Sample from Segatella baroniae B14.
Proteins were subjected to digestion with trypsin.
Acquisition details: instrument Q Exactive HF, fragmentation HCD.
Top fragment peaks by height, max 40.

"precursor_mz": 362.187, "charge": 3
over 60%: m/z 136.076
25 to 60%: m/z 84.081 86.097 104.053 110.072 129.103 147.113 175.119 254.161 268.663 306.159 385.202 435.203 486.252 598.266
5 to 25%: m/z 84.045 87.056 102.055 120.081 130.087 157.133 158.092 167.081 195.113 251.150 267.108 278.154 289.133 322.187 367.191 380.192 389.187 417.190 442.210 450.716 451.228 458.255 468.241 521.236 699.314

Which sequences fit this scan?
ALHEINEMK
Confidence: 99%

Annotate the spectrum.
147.113 is y1 | 278.154 is y2 | 521.236 is y4 | 450.716 is y7(2+) | 322.187 is b3 | 451.228 is b4 | 129.103 is y1-H2O | 130.087 is y1-NH3 | 389.187 is y3-H2O | 157.133 is a2 | 380.192 is internal LHE | 84.045 is imm(E-H2O) | 84.081 is imm(K-NH3) | 86.097 is imm(L/I) | 87.056 is imm(N) | 102.055 is imm(E) | 104.053 is imm(M) | 110.072 is imm(H)
Probably co-isolated: RPMTYEMR/3 at m/z 361.84, with 175.119 is y1 | 254.161 is b2 | 306.159 is y2 | 385.202 is b3 | 435.203 is y3 | 486.252 is b4 | 598.266 is y4 | 699.314 is y5